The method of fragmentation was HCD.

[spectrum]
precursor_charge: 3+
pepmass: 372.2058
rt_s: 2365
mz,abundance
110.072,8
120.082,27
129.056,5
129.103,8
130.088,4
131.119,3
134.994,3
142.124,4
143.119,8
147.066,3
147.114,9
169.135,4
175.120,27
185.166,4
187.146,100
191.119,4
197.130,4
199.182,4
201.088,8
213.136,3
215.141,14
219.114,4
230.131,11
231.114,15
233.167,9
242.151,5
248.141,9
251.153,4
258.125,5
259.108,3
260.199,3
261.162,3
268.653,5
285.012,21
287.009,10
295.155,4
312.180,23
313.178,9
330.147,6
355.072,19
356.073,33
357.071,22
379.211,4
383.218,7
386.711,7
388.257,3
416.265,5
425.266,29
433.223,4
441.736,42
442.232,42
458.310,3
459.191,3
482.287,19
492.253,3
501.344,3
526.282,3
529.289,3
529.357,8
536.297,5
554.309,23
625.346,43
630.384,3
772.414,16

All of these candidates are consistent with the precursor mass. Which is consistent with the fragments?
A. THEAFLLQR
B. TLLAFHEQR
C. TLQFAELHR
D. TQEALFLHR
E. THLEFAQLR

C fits best. The matched b and y ions number 2 for A, 2 for B, 10 for C, 4 for D and 2 for E.

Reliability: 99%
Peak labels: {"110.072": "imm. H", "120.082": "imm. F", "175.120": "y1", "187.146": "a2", "191.119": "internal FA-CO", "197.130": "b2-H2O", "201.088": "internal AE", "213.136": "y3++", "215.141": "b2", "219.114": "internal FA", "242.151": "internal LQ", "251.153": "internal LH", "268.653": "y4-H2O++", "295.155": "y2-NH3", "312.180": "y2", "313.178": "y5++", "386.711": "y6++", "425.266": "y3", "441.736": "y7-H2O++", "442.232": "y7-NH3++", "536.297": "y4-H2O", "554.309": "y4", "625.346": "y5", "772.414": "y6"}